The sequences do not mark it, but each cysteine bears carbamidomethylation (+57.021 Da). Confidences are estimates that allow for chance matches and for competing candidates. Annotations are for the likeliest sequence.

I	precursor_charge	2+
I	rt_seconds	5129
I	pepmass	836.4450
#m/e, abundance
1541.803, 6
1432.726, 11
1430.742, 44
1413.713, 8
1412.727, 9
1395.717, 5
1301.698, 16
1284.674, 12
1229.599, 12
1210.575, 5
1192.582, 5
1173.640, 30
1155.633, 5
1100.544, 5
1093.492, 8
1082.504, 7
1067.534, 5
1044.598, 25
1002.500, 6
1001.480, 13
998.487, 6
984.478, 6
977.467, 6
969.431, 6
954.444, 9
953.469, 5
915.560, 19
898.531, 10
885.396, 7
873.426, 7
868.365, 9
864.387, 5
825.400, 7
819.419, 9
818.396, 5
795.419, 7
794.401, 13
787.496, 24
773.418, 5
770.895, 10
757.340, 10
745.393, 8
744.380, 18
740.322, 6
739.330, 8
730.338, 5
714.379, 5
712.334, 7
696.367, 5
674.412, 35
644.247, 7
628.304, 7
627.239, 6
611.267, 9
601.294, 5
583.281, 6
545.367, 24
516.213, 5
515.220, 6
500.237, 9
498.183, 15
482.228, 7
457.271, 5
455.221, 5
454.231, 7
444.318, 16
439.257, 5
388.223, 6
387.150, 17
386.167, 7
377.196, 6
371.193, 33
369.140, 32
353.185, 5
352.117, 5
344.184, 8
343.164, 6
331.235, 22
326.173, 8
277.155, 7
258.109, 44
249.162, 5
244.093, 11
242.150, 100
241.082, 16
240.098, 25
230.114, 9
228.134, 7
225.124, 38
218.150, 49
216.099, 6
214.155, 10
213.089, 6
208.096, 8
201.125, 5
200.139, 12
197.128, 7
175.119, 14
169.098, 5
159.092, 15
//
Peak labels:
218.15,y(2)
331.24,y(3)
444.32,y(4)
545.37,y(5)
674.41,y(6)
787.50,y(7)
915.56,y(8)
1044.60,y(9)
1173.64,y(10)
1301.70,y(11)
1430.74,y(12)
242.15,b(2)
371.19,b(3)
757.34,b(6)
885.40,b(7)
998.49,b(8)
200.14,y(2)-H2O
201.13,y(2)-NH3
898.53,y(8)-NH3
1155.63,y(10)-H2O
1284.67,y(11)-NH3
1412.73,y(12)-H2O
1413.71,y(12)-NH3
770.90,y(13)-H2O(2+)
225.12,b(2)-NH3
353.19,b(3)-H2O
482.23,b(4)-NH3
611.27,b(5)-NH3
739.33,b(6)-H2O
868.37,b(7)-NH3
214.16,a(2)
326.17,int(IET-H2O)
344.18,int(IET)
369.14,int(EQE-H2O)
386.17,int(QEQ)
387.15,int(EQE)
500.24,int(EEQI)
Best match: IQEQEEQIETLIAK
Certainty: confident, 99%
Modified residues: none; Molecular formula: C72H122N18O27; Calculated mass: 1670.8727 Da; Precursor mass error: +1.7 ppm; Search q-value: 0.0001; Order not shown by the fragments: I1-Q2, A13-K14
Further peaks fit a co-eluting peptide: AADWNLQEPQWTGR [z=2] - y(1) 175.12, b(3) 258.11, y(6) 744.38, y(7) 873.43, y(8) 1001.48

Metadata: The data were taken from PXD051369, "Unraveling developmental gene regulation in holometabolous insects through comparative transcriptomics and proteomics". Sampled organism(s): Bombyx mori. Recorded for this sample: material: whole animal; time: egg, freshly laid (white); stage: egg. Proteolysis: trypsin. How were the spectra acquired? On Orbitrap Exploris 480, using HCD.